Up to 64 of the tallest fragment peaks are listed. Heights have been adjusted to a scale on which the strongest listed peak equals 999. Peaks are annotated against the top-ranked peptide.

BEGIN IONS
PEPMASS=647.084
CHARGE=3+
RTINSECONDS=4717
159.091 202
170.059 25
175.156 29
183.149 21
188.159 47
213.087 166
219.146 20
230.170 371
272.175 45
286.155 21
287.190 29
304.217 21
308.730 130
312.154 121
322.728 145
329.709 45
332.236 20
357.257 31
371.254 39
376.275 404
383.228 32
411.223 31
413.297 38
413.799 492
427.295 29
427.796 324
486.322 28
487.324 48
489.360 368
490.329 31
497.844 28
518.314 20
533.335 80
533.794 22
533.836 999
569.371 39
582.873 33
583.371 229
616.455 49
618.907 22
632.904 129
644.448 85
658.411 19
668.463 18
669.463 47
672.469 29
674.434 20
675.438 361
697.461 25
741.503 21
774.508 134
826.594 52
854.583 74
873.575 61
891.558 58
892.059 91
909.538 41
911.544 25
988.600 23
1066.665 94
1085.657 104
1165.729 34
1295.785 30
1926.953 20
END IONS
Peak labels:
- 376.275: y1 +K[+229.1629]
- 489.360: y2 +L
- 675.438: y3 +W
- 774.508: y4 +V
- 873.575: y5 +V
- 988.600: y6 +D
- 1085.657: y7 +P
- 1295.785: y9 +PI
- 287.190: b1 +[+229.1629]-G
- 644.448: b2 +K[+229.1629]
- 322.728: b2^2
- 741.503: b3 +P
- 371.254: b3^2
- 854.583: b4 +I
- 427.796: b4^2
- 1066.665: b6 +PD
- 533.836: b6^2
- 1165.729: b7 +V
- 583.371: b7^2
- 632.904: b8^2 +V
- 658.411: y3-NH3
- 329.709: y3-NH3^2
- 616.455: a2
- 826.594: a4
- 213.087: PD internal
- 286.155: VW internal
- 312.154: PDV internal
- 411.223: PDVV internal
- 159.091: imm(W)
- 230.170: intact tag
Putative peptide: [+229.1629]-GK[+229.1629]PIPDVVWLK[+229.1629] 0.99
Molecular formula: C85[13C]12H158N17[15N]3O20
Calculated monoisotopic mass: 1938.2275 Da
Bond coverage: 10 of 10
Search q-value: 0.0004
From protein: Titin (Q28733)
Position in protein: 6665-6675
Organism: Oryctolagus cuniculus
Neutral mass: 1938.230 Da

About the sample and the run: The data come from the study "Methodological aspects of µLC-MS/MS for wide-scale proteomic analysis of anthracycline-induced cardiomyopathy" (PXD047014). Organism: Oryctolagus cuniculus. Sample conditions: strain: New Zealand White; material: left ventricular myocardium; tmt channels: daunorubicin-treated and saline control, 3 animals each. Protein digestion was performed with trypsin. Mass spectrometer: Q Exactive. Fragmentation method: HCD.